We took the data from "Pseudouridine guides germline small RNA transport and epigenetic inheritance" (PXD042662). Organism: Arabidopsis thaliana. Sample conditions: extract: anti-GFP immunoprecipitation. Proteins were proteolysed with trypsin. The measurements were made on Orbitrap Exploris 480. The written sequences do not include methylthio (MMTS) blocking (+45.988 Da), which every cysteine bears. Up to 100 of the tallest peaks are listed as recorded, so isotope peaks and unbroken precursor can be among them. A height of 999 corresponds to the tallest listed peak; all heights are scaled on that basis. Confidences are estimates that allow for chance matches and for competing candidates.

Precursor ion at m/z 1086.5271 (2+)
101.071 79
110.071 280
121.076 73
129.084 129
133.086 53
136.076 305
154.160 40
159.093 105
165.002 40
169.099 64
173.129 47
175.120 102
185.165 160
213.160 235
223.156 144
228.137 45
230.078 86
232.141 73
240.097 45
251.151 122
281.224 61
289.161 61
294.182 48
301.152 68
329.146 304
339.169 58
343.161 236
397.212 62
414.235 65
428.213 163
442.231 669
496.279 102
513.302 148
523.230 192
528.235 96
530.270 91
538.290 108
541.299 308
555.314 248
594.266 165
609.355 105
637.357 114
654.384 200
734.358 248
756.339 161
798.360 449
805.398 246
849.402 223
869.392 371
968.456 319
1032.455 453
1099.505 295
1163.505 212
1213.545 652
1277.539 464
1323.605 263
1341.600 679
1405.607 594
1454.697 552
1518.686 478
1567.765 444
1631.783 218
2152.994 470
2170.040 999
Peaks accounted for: [(175.120, "y1 +R"), (232.141, "y2 +G"), (523.230, "y5 +GSM[Oxidation]"), (594.266, "y6 +A"), (798.360, "y8 +GF"), (869.392, "y9 +A"), (1032.455, "y10 +Y"), (1163.505, "y11 +M"), (1277.539, "y12 +N"), (1405.607, "y13 +Q"), (1518.686, "y14 +L"), (1631.783, "y15 +L"), (213.160, "b2 +VL"), (442.231, "b4 +ND"), (541.299, "b5 +V"), (654.384, "b6 +L"), (530.270, "y6-CH4SO"), (734.358, "y8-CH4SO"), (805.398, "y9-CH4SO"), (968.456, "y10-CH4SO"), (1099.505, "y11-CH4SO"), (1213.545, "y12-CH4SO"), (1341.600, "y13-CH4SO"), (1454.697, "y14-CH4SO"), (1567.765, "y15-CH4SO"), (637.357, "b6-NH3"), (185.165, "a2"), (414.235, "a4"), (513.302, "a5"), (329.146, "int NDV"), (343.161, "int LND"), (101.071, "imm Q"), (136.076, "imm Y")]
Best match: VLNDVLLQNMYAGFAGSM[Oxidation]GR (firm)
Calculated monoisotopic mass: 2171.0503 Da | Precursor mass error: -4.9 ppm | Intensity explained: 69% | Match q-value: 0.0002 | Order not shown by the fragments: V1-L2, N3-D4, G13-F14, G16-M18